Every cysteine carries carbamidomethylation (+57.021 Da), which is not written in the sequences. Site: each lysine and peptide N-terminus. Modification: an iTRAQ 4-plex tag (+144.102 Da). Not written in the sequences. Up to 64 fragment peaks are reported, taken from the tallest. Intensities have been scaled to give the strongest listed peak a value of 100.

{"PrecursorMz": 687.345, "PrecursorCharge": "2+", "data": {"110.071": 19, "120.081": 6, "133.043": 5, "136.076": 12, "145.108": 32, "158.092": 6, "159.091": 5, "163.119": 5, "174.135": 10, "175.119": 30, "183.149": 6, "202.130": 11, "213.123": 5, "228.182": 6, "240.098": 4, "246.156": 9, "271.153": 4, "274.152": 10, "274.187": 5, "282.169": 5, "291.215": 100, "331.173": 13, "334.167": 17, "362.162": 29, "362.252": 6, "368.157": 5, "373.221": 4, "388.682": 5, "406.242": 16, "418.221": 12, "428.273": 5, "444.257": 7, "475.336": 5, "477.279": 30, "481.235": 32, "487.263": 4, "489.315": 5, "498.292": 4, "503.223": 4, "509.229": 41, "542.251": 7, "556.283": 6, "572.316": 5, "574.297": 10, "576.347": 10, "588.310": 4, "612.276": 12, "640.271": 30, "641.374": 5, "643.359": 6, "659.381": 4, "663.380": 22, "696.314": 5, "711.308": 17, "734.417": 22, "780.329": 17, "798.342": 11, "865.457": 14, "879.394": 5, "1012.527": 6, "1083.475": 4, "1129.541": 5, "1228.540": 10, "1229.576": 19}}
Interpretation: GCFMASVADK, probability 0.99
Monoisotopic mass: 1372.6723 Da
Intensity explained: 63%
Bonds covered: 9 of 9
Protein: D-glucuronyl C5-epimerase (Glce, Q9EPS3)
Measured neutral mass: 1372.675 Da
Labelled peaks: 291.22 [y1], 406.24 [y2], 477.28 [y3], 576.35 [y4], 663.38 [y5], 734.42 [y6], 865.46 [y7], 1012.53 [y8], 202.13 [b1], 362.16 [b2], 509.23 [b3], 640.27 [b4], 711.31 [b5], 798.34 [b6], 1083.48 [b9], 274.19 [y1-NH3], 780.33 [b6-H2O], 879.39 [b7-H2O], 174.14 [a1], 334.17 [a2], 481.24 [a3], 612.28 [a4], 120.08 [Imm-F], 133.04 [Imm-C(cam)], 145.11 [tag ion]

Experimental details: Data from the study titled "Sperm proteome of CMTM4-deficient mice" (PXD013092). This one is from Mus musculus. Sample details: material: sperm; itraq mix: Cmtm4 knockout and wild type. Peptides were produced with trypsin as the protease. The experiment used Q Exactive as its mass spectrometer.